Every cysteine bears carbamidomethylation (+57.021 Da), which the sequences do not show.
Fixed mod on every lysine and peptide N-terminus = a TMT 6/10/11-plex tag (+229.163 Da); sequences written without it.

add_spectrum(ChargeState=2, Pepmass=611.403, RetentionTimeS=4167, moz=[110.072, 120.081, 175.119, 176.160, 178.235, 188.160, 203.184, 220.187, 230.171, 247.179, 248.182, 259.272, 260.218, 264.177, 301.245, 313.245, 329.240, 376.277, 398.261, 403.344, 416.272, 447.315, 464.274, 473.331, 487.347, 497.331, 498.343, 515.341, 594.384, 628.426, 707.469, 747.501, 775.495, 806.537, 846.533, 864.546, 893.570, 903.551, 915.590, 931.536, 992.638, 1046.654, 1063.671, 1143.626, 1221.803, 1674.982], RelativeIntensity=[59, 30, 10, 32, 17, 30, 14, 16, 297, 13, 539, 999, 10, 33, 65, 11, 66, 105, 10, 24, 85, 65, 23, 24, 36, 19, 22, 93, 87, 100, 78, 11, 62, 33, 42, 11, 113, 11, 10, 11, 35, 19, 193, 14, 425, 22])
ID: VSVLFAK
Posterior probability: 0.99
Explained intensity: 45%; Backbone bonds with an ion: 6 of 6; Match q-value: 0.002; Species: Bacillus subtilis; Specificity: one end was not made by the enzyme; Order taken from the database: none
Annotated peaks: 1221.803 [parent], 230.171 [tag ion], 893.570 [y6], 376.277 [y1], 628.426 [b4], 515.341 [b3], 594.384 [y3], 416.272 [b2], 707.469 [y4], 329.240 [b1], 301.245 [a1], 447.315 [y2], 775.495 [b5], 846.533 [b6], 487.347 [a3], 806.537 [y5], 120.081 [imm. F], 497.331 [b3-H2O], 747.501 [a5], 398.261 [b2-H2O]

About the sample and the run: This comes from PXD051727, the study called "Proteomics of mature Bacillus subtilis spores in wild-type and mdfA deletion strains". In terms of species, the sample is from Bacillus subtilis PY79. Sample details: strain: PY79; material: mature spores; extract: high pH reversed-phase peptide fraction; fraction: 8. Cleaved with trypsin. Mass spectrometer: Orbitrap Fusion.